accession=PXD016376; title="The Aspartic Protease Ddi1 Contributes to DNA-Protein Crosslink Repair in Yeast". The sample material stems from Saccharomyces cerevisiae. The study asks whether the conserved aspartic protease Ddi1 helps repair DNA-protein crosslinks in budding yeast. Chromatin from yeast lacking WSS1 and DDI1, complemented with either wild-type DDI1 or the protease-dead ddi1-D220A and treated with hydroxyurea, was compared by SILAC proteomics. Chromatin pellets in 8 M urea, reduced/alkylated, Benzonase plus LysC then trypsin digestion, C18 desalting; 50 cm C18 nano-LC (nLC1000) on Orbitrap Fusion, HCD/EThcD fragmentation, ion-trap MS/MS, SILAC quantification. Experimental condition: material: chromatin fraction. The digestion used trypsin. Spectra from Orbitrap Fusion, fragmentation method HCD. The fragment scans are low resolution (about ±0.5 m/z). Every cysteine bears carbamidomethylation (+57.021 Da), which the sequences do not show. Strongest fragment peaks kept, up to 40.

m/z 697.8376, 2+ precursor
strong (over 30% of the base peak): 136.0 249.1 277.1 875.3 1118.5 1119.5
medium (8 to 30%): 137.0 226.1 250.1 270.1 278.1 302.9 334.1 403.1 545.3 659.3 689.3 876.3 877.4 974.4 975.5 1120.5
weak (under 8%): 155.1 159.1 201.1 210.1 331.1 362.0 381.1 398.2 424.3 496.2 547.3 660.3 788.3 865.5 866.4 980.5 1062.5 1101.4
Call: YLGSVSENFQDK(+8)
Probability correct: 99%
Alternatives: none in contention
Mods: a heavy SILAC label on K12; Elemental formula: C55[13C]6H91N13[15N]2O22; Monoisotopic mass: 1393.6605 Da; Error: +0.1 ppm; Share of listed intensity explained: 48%; Bonds covered: 10 of 11; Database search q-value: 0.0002; Protein match: DNA-directed RNA polymerase I subunit RPA190 (RPA190, P10964); Residues: 1132-1143; Measured neutral mass: 1393.661 Da; Order not shown by the fragments: Y1-L2
Assigned peaks:
- 155.1: y1+
- 249.1: a2+
- 270.1: y2+
- 277.1: b2+
- 334.1: b3+
- 381.1: y3-NH3+
- 398.2: y3+
- 403.1: b4-H2O+
- 545.3: y4+
- 659.3: y5+
- 660.3: y5+ iso1
- 788.3: y6+
- 875.3: y7+
- 974.4: y8+
- 980.5: b9-NH3+
- 1101.4: y10-NH3+
- 1118.5: y10+